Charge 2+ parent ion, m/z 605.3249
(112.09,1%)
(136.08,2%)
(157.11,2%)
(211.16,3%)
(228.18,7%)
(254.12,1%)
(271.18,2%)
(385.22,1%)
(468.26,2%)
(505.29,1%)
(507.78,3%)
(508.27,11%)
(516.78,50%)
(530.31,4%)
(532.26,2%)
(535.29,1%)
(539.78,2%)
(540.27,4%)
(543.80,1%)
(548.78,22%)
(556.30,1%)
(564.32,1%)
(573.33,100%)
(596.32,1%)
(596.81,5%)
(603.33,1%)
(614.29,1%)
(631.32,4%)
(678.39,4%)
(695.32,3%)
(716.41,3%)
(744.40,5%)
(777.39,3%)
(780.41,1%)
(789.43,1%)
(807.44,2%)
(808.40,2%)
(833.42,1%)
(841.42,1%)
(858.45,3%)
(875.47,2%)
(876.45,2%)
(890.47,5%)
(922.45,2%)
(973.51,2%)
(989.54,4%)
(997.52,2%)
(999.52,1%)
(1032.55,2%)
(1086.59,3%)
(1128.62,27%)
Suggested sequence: RVM[Oxidation]EYINRL
Confidence in the match: 0.90
Modifications: oxidation on M3 | Chemical formula: C52H88N16O15S | Mass error: +1.4 ppm | Intensity explained: 51% | Cleavages seen: 6 of 8 | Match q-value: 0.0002 | Protein: Clathrin heavy chain 1 (CLTC, Q00610) | Residues whose order the peaks leave open: R1-M3
Assignments:
678.39,y5
807.44,y6 +E
532.26,b4
695.32,b5 +Y
808.40,b6 +I
922.45,b7 +N
539.78,b8^2 +R
271.18,y2-NH3
385.22,y3-NH3
789.43,y6-H2O
890.47,y7-CH4SO
989.54,y8-CH4SO
468.26,b4-CH4SO
631.32,b5-CH4SO
744.40,b6-CH4SO
858.45,b7-CH4SO
228.18,a2
780.41,a6
573.33,p-CH4SO^2
596.32,p-H2O^2
596.81,p-NH3^2
112.09,Imm-R-NH3
136.08,Imm-Y

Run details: Organism of origin: Homo sapiens. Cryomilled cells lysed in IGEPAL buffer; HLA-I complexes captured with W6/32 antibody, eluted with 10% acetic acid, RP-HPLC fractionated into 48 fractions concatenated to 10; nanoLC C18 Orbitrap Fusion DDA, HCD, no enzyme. Protease digestion: not performed. Tandem mass spectra were obtained on Orbitrap Fusion.